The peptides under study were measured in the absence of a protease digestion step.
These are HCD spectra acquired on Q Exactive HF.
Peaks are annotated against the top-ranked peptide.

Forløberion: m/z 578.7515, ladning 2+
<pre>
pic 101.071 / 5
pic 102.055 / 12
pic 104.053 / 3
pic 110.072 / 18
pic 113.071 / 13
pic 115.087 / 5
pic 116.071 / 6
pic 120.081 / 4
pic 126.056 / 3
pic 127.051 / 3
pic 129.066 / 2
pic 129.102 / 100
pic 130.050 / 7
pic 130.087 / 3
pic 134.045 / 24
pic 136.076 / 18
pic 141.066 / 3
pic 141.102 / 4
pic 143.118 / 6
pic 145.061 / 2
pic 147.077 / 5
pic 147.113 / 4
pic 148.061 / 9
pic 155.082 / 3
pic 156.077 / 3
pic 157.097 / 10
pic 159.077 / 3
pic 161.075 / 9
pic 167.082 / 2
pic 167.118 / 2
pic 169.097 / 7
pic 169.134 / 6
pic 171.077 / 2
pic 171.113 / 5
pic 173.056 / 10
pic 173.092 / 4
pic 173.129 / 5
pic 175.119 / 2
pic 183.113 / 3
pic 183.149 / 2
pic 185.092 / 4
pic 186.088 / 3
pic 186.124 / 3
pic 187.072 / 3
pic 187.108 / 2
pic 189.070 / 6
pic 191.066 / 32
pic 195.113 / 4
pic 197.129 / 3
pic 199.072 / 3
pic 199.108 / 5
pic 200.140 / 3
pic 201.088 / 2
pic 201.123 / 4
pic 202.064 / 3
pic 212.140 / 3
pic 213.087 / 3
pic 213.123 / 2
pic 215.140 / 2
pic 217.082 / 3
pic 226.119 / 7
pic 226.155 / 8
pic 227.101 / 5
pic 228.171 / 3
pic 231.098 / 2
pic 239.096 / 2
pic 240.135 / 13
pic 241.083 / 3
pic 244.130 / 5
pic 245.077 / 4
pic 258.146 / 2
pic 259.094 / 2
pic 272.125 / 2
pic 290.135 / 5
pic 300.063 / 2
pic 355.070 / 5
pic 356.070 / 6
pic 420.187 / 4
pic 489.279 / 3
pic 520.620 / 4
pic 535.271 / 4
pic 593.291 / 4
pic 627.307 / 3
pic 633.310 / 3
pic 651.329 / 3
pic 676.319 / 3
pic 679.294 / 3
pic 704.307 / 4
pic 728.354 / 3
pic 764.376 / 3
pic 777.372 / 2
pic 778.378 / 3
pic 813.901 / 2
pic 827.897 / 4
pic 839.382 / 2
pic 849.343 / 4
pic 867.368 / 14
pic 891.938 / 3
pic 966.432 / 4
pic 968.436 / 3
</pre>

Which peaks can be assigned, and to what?
Q immonium (101.071); M immonium (104.053); y1 (134.045); Y immonium (136.076); a2 (161.075); y2-H2O (173.056); b2 (189.070); y2 (191.066); y3-H2O (272.125); y3 (290.135); b7 (704.307); b8 (867.368); b9 (966.432); y9 (968.436)

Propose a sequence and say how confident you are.
GMGQKDSYVGD
Estimated probability: 99%
Next best: none

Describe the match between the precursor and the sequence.
The m/z should be 578.7506 in theory, so the error is +1.6 ppm.